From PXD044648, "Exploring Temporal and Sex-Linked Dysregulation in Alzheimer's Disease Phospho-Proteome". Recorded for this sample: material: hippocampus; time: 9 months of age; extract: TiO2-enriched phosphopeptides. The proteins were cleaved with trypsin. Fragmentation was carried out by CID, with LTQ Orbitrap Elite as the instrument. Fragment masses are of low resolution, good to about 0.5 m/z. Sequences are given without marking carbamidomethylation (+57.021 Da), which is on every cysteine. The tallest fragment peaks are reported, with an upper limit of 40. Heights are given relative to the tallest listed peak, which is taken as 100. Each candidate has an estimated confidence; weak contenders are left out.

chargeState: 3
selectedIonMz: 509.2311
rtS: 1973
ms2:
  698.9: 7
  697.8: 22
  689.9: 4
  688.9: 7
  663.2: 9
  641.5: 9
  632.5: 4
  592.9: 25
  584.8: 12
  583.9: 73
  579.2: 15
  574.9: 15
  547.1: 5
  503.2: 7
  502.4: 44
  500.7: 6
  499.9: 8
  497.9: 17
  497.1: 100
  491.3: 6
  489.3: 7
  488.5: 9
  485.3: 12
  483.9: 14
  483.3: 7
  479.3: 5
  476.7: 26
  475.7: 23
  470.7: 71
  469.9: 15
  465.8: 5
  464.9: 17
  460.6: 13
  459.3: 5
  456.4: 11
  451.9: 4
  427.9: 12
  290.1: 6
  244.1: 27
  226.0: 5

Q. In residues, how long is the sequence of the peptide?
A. It contains 13 residues.

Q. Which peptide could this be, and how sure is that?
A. EDSKKEETPGT[Phospho]PK (very likely) or EDSKKEET[Phospho]PGTPK (long shot)
The doubt is over which residue is modified.

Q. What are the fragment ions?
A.
| m/z | ion |
|---|---|
| 244.1 | y2 +PK |
| 579.2 | y5 +PGT[Phospho] |
| 290.1 | y5++ |
| 469.9 | y8++ +EET |
| 592.9 | b11-H3PO4++ |
| 641.5 | y11++ or b12-H3PO4++ |
| 476.7 | precursor-H3PO4+++ |